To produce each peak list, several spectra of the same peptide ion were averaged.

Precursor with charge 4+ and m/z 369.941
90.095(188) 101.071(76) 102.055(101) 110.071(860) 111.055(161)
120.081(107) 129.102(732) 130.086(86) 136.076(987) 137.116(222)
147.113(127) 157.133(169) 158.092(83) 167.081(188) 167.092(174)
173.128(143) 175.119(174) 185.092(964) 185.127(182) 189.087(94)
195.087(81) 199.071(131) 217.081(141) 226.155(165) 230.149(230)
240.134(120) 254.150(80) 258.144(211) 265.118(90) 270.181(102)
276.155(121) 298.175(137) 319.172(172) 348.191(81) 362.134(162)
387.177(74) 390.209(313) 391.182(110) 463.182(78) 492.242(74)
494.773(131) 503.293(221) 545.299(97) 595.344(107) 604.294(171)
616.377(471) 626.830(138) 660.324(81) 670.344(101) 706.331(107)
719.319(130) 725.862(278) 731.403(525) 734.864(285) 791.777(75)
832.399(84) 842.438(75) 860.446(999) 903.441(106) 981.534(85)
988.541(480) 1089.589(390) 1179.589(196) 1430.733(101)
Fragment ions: 860.446 = y(8)+ | 136.076 = Y immonium | 731.403 = y(7)+ | 616.377 = y(6)+ | 390.209 = y(4)+ | 503.293 = y(5)+ | 175.119 = y(1)+ | 319.172 = y(3)+ | 362.134 = b(3)-H2O+ | 217.081 = b(2)+ | 199.071 = b(2)-H2O+ | 102.055 = a(1)+ | 189.087 = a(2)+ | 158.092 = y(1)-NH3+ | 463.182 = b(4)-H2O+ | 842.438 = y(8)-H2O+
ID: ESYTK(+8.01)EDLLASGR, probability 99%
PTMs: a heavy SILAC label on K5
Formula: C56[13C]6H101N15[15N]2O24
Calculated mass: 1475.7347 Da
Taxon: Escherichia coli

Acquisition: The sample was taken from Escherichia coli. Fragmented using HCD.